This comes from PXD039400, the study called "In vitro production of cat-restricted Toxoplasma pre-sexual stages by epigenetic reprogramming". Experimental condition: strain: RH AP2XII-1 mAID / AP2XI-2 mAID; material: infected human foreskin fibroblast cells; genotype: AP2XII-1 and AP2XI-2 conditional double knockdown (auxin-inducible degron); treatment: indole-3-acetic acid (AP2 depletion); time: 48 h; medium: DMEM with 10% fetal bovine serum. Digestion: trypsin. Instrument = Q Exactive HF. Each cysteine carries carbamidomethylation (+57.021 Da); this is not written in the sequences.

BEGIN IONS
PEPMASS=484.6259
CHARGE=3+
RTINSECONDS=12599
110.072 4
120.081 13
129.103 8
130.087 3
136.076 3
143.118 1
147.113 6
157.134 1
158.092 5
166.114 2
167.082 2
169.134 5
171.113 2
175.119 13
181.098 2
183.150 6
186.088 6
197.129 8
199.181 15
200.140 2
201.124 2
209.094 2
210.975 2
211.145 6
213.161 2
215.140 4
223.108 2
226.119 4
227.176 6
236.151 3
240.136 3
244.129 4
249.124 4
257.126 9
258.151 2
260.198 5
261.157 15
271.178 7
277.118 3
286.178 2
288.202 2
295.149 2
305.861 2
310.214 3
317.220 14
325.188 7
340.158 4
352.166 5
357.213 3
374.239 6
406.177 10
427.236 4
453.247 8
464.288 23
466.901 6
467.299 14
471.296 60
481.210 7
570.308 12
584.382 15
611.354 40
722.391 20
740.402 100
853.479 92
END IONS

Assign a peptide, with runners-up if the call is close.
* NAALTIGNILPLNK - 0.99

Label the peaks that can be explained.
y1 +K at 147.113 | y2 +N at 261.157 | y3 +L at 374.239 | y4 +P at 471.296 | y4++ at 236.151 | y5 +L at 584.382 | b2 +NA at 186.088 | b3 +A at 257.126 | y1-H2O at 129.103 | y1-NH3 at 130.087 | y2-NH3 at 244.129 | y3-NH3 at 357.213 | b5-H2O at 453.247 | a2 at 158.092 | internal ALT at 286.178 | internal PLN at 325.188
Another precursor seems to contribute: ILEFFGLK (2+, m/z 483.79): b2 at 227.176 | y2 at 260.198 | y3 at 317.220 | y4 at 464.288 | y5 at 611.354 | y6 at 740.402 | y7 at 853.479